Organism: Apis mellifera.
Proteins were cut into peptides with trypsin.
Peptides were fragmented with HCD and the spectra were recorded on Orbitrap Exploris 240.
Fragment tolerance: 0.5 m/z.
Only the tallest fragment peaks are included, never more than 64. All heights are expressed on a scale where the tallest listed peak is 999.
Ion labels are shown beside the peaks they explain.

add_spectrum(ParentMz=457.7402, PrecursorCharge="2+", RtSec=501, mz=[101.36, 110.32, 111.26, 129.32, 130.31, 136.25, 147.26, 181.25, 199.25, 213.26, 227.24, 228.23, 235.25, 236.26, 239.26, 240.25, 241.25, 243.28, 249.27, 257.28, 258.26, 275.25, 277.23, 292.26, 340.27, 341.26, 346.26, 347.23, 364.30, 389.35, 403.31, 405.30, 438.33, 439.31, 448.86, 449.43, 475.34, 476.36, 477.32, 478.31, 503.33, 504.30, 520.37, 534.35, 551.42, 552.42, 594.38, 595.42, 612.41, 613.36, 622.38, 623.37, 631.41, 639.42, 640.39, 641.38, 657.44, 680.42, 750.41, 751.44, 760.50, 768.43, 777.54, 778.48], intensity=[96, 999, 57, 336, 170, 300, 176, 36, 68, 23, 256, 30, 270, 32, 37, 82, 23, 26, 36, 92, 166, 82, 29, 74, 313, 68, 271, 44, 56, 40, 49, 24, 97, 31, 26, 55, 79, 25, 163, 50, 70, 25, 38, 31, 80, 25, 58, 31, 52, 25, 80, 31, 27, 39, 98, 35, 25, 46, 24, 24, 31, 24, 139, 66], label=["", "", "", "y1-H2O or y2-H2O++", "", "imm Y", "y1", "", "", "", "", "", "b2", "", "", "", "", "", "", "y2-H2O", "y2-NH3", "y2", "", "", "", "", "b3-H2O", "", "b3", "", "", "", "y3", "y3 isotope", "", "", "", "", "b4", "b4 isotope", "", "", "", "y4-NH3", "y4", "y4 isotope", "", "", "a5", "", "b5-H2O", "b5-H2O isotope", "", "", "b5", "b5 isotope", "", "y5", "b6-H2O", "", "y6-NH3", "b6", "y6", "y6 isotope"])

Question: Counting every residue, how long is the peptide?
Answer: 7 residues long.

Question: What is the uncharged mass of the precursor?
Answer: 913.466 Da, obtained as 2 × (m/z − 1.00728).

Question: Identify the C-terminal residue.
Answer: Lysine, K.

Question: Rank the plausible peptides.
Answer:
1. HPELYQK (99%)